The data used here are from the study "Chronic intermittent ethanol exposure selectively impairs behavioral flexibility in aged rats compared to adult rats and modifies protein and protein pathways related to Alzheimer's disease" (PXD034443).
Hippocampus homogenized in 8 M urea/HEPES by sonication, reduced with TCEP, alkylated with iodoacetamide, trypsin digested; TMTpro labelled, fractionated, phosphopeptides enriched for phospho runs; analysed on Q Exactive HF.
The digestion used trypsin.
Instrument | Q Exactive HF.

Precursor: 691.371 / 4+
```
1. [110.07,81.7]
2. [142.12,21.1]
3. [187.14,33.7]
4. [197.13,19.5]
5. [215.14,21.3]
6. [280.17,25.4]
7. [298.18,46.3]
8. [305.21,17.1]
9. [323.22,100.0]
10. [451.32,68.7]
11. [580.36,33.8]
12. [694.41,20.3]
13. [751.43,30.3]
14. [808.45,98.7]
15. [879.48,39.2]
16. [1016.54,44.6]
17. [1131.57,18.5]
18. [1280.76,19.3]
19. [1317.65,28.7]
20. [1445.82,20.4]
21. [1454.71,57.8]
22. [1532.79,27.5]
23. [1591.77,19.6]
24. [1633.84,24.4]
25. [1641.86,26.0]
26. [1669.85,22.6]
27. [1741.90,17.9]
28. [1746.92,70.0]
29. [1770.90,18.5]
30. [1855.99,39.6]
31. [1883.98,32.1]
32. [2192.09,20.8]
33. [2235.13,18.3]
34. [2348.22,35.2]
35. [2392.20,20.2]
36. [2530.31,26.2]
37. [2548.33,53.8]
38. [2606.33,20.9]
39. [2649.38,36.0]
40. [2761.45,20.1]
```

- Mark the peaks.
  451.32 -> y(1) +K(tmtpro), 580.36 -> y(2) +E, 694.41 -> y(3) +N, 751.43 -> y(4) +G, 808.45 -> y(5) +G, 879.48 -> y(6) +A, 1016.54 -> y(7) +H, 1131.57 -> y(8) +D, 1317.65 -> y(9) +W, 1454.71 -> y(10) +H, 1591.77 -> y(11) +H, 1445.82 -> b(10), 1746.92 -> b(12) +WD, 1883.98 -> b(13) +H, 1855.99 -> a(13), 187.14 -> int LT-CO, 197.13 -> int LT-H2O, 215.14 -> int LT, 110.07 -> immonium H, 305.21 -> cleaved tag

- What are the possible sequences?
    (tmtpro)-LTTVLTTHHHWDHAGGNEK(tmtpro) 0.99

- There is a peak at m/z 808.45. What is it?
  The peak at m/z 808.45 comes from y(5), that is, the last 5 residues (GGNEK), charge 1+.

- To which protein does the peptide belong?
  Hydroxyacylglutathione hydrolase, mitochondrial (Hagh, O35952), residues 96 to 114.